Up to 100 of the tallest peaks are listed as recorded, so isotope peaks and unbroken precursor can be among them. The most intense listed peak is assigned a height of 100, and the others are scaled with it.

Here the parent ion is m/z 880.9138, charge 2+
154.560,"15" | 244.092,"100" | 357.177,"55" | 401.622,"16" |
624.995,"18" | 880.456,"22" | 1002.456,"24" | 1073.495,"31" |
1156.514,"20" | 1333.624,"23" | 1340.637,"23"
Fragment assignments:
* 1002.456 = y9+
* 1073.495 = y10+
* 1333.624 = y12+
* 244.092 = b2+
* 357.177 = b3+
ID: DQLALM(ox)ADDQNNAVAR, probable, 90%
Mods: oxidation on M6
Chemical formula: C70H117N23O28S
Bonds covered: 5 of 15
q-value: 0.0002
Neutral mass: 1759.813 Da

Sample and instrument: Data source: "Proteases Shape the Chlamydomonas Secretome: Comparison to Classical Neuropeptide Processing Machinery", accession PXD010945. Sample origin: Chlamydomonas reinhardtii. Sample conditions: material: soluble secretome of mating gametes; extract: SDS-PAGE gel slice, tryptic digest. Protease used: trypsin. Note that the instrument was Orbitrap Fusion.